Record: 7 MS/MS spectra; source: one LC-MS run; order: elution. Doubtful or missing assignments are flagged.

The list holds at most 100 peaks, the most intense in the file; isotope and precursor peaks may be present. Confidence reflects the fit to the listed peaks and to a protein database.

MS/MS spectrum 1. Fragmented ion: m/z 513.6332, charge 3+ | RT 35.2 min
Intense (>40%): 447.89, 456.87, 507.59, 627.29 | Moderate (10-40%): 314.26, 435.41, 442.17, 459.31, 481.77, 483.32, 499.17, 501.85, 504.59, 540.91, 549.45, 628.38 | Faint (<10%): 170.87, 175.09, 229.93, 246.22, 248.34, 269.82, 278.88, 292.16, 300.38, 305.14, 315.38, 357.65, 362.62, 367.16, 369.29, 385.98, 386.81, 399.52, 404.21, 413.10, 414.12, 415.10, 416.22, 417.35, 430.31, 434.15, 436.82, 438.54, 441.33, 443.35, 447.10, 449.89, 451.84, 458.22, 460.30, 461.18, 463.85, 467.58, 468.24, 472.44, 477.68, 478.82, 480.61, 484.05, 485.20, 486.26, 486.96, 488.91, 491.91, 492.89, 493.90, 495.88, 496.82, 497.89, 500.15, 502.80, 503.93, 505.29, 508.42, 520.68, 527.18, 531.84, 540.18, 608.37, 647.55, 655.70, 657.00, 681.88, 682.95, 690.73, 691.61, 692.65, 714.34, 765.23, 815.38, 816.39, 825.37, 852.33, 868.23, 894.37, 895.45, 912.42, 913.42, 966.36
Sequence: K[TMT6plex]TPAPTSQGPVAR
Estimated confidence: highly likely
Peak annotations: 175.09: y1, 442.17: y4, 499.17: y5, 714.34: y7, 540.91: y11(2+), 459.31: b2, 362.62: b5(2+), 413.10: b6(2+), 520.68: b8(2+), 549.45: b9(2+), 682.95: b12(2+), 483.32: y10-H2O(2+), 314.26: y6(2+) or b4(2+), 447.89: b7-H2O(2+) or y9-H2O(2+), 456.87: b7(2+) or y9(2+), 627.29: y6 or b4, 507.59: prec-H2O(3+), 443.35: y4 13C, 460.30: b2 13C, 500.15: y5 13C

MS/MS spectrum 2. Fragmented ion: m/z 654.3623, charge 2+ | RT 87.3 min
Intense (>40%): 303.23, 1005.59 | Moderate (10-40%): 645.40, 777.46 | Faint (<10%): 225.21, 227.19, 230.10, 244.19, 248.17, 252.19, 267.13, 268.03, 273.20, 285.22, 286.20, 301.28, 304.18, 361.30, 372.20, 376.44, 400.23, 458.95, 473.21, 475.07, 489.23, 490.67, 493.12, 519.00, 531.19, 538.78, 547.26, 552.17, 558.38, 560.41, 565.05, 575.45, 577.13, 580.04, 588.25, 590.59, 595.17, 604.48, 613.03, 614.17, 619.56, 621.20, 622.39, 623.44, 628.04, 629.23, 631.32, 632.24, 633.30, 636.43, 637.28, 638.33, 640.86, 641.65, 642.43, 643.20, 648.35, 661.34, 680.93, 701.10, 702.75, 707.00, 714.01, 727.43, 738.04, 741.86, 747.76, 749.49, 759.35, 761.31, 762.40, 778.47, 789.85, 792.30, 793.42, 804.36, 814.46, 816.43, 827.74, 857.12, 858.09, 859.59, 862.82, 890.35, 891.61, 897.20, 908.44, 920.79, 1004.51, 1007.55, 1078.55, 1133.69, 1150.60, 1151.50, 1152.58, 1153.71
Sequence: [TMT6plex]-AVFTELN[Deamidated]QR
Estimated confidence: almost certain
Peak annotations: 303.23: y2, 531.19: y4, 908.44: y7, 1007.55: y8, 301.28: b1, 547.26: b3, 648.35: b4, 777.46: b5, 1005.59: b7, 1133.69: b8, 285.22: y2-H2O, 286.20: y2-NH3, 645.40: prec-H2O(2+), 778.47: b5 13C

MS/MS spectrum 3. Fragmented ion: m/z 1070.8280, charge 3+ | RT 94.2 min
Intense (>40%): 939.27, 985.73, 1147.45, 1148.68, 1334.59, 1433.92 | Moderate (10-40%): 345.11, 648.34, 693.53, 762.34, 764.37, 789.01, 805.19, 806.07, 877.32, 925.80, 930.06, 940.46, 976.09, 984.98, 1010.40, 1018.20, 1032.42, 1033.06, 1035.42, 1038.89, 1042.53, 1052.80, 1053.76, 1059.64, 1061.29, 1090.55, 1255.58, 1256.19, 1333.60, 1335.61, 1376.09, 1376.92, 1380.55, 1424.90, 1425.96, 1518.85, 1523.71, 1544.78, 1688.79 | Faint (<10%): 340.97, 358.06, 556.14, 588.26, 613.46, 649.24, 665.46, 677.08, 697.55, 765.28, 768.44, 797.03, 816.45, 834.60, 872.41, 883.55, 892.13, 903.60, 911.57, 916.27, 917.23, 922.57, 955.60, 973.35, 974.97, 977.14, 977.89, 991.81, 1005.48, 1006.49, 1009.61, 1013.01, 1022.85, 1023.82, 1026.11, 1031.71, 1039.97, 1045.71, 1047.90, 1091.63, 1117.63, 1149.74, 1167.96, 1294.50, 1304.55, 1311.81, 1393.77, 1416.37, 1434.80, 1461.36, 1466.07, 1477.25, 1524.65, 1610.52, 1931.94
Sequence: [TMT6plex]-DPNHAIQC[Carbamidomethyl]NN[Deamidated]ESGPIWGGGC[Carbamidomethyl]DLQVADR
Estimated confidence: less likely
Other contenders: [TMT6plex]-DPNHAIQ[Deamidated]C[Carbamidomethyl]NNESGPIWGGGC[Carbamidomethyl]DLQVADR (less likely); [TMT6plex]-DPNHAIQC[Carbamidomethyl]N[Deamidated]NESGPIWGGGC[Carbamidomethyl]DLQVADR (less likely)
The peaks do not settle the modification site.
Peak annotations (top candidate): 588.26: y5, 816.45: y7, 1090.55: y10, 1147.45: y11, 1333.60: y12, 1931.94: y18, 1167.96: y21(2+), 1433.92: y26(2+), 345.11: b1, 556.14: b3, 764.37: b5, 877.32: b6, 1005.48: b7, 1523.71: b11, 762.34: b11(2+), 1610.52: b12, 834.60: b13(2+), 939.27: b15(2+), 1032.42: b16(2+), 1061.29: b17(2+), 1255.58: b21(2+), 1425.96: b24(2+), 1461.36: b25(2+), 1518.85: b26(2+), 1376.09: b23(2+) or y25-H2O(2+), 765.28: b5 13C, 1091.63: y10 13C, 1524.65: b11 13C

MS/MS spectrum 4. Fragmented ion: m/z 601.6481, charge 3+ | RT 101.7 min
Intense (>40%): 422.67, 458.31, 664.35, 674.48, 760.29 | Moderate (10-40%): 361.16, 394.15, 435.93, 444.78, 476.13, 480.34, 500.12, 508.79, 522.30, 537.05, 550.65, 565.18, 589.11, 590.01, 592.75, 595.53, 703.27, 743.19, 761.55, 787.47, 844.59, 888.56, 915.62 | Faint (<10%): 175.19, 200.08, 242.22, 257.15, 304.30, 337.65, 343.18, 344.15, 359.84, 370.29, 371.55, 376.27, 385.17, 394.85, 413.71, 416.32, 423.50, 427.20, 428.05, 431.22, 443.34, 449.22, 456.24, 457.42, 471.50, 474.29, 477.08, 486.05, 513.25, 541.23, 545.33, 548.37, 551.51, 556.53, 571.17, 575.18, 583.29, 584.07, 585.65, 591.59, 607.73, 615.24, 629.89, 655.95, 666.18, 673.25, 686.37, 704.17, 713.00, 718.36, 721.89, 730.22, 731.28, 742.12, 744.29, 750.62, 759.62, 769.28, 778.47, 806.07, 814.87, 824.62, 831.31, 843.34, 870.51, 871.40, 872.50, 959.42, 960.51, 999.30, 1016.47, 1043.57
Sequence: [TMT6plex]-MLAELGAQGNLDGER
Estimated confidence: almost certain
Peak annotations: 175.19: y1, 476.13: y4, 589.11: y5, 703.27: y6, 760.29: y7, 888.56: y8, 444.78: y8(2+), 959.42: y9, 480.34: y9(2+), 1016.47: y10, 508.79: y10(2+), 565.18: y11(2+), 629.89: y12(2+), 474.29: b2, 545.33: b3, 674.48: b4, 787.47: b5, 844.59: b6, 915.62: b7, 458.31: b7(2+), 1043.57: b8, 522.30: b8(2+), 550.65: b9(2+), 664.35: b11(2+), 871.40: y8-NH3, 435.93: y8-H2O(2+), 361.16: y3 or b1, 477.08: y4 13C, 704.17: y6 13C, 872.50: y8-NH3 13C, 960.51: y9 13C

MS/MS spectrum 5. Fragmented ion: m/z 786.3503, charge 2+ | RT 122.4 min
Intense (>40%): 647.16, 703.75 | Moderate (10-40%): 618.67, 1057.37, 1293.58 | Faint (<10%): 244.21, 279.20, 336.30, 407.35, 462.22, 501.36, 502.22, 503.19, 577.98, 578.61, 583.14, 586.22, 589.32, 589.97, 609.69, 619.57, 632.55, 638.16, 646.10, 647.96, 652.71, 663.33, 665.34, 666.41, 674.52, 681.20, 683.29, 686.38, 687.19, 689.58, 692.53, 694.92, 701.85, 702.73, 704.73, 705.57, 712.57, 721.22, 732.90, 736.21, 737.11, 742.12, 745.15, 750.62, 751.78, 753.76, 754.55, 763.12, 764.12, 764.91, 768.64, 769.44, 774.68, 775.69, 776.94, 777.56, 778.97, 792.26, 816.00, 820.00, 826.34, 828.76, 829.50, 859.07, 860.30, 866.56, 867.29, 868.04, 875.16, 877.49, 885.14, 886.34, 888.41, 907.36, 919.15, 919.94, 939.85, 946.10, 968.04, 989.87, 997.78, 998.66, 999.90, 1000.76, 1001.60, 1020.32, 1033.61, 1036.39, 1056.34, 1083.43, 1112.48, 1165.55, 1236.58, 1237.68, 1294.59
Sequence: [TMT6plex]-C[Carbamidomethyl]IC[Carbamidomethyl]EDEEAGLF
Estimated confidence: almost certain
Peak annotations: 792.26: b4, 1036.39: b6, 1165.55: b7, 1236.58: b8, 1293.58: b9, 1237.68: b8 13C, 1294.59: b9 13C

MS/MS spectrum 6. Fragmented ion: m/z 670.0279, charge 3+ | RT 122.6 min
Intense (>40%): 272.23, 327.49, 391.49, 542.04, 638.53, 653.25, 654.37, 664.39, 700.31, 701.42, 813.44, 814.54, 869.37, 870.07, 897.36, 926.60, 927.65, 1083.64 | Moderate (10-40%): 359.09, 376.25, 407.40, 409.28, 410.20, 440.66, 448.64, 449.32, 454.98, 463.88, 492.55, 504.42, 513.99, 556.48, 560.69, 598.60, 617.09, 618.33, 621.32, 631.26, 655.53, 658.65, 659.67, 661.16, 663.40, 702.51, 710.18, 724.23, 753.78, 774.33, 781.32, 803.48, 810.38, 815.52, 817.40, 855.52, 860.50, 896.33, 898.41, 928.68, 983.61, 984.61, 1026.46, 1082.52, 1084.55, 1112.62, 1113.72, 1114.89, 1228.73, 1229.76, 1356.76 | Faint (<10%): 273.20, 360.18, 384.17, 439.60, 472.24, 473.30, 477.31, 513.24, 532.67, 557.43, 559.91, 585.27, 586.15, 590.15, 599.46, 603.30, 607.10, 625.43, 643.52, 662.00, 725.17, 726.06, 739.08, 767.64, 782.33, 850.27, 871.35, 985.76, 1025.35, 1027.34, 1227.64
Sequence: [TMT6plex]-EIIDLIGEN[Deamidated]GAPFHPR
Estimated confidence: almost certain
Peak annotations: 272.23: y2, 409.28: y3, 653.25: y5, 724.23: y6, 781.32: y7, 896.33: y8, 448.64: y8(2+), 1025.35: y9, 1082.52: y10, 542.04: y10(2+), 359.09: b1, 472.24: b2, 585.27: b3, 700.31: b4, 813.44: b5, 926.60: b6, 983.61: b7, 1112.62: b8, 1227.64: b9, 869.37: b14(2+), 532.67: y10-H2O(2+), 513.24: y9(2+) or y14(3+), 782.33: y7 13C, 984.61: b7 13C

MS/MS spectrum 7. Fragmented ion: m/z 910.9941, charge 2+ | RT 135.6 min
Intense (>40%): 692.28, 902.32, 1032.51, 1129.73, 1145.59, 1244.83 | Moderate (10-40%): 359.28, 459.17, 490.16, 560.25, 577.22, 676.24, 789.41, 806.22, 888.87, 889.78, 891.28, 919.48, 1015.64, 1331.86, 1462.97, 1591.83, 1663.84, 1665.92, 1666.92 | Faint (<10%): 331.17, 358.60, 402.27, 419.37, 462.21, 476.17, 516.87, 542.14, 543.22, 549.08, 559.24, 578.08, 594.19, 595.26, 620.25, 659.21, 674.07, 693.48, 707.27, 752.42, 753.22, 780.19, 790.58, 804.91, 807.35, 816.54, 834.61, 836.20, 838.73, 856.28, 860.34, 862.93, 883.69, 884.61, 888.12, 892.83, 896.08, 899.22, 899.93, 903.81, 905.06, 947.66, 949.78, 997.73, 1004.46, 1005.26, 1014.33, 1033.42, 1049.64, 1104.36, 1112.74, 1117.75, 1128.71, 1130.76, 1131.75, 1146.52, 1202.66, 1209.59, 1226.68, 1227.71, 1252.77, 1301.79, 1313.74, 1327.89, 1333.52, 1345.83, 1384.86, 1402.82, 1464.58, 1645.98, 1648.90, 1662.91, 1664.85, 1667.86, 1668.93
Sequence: [TMT6plex]-EMSN[Deamidated]NLLLVTGPFR
Estimated confidence: more likely than not
Peak annotations: 419.37: y3, 476.17: y4, 676.24: y6, 789.41: y7, 1015.64: y9, 1129.73: y10, 1244.83: y11, 1331.86: y12, 1462.97: y13, 359.28: b1, 490.16: b2, 692.28: b4, 806.22: b5, 919.48: b6, 1032.51: b7, 1145.59: b8, 1345.83: b10, 1402.82: b11, 402.27: y3-NH3, 459.17: y4-NH3, 997.73: y9-H2O, 1313.74: y12-H2O, 1128.71: b8-NH3, 1384.86: b11-H2O, 331.17: a1, 462.21: a2, 891.28: a6, 560.25: y5-NH3 or b3-NH3, 577.22: b3 or y5, 790.58: y7 13C, 807.35: b5 13C, 1033.42: b7 13C, 1130.76: y10 13C, 1146.52: b8 13C

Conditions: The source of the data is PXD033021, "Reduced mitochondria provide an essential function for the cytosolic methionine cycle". The sample was taken from Paratrimastix pyriformis. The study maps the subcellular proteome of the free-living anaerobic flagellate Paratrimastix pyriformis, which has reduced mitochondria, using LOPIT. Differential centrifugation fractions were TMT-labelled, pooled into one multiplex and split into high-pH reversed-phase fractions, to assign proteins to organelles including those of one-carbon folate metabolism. Conditions of this sample: material: cells; tmt channels: differential centrifugation subcellular fractions (LOPIT). Protease for the digest: trypsin. How were the spectra acquired? On Orbitrap Fusion, using CID. MS2 resolution: low (0.5 m/z tolerance).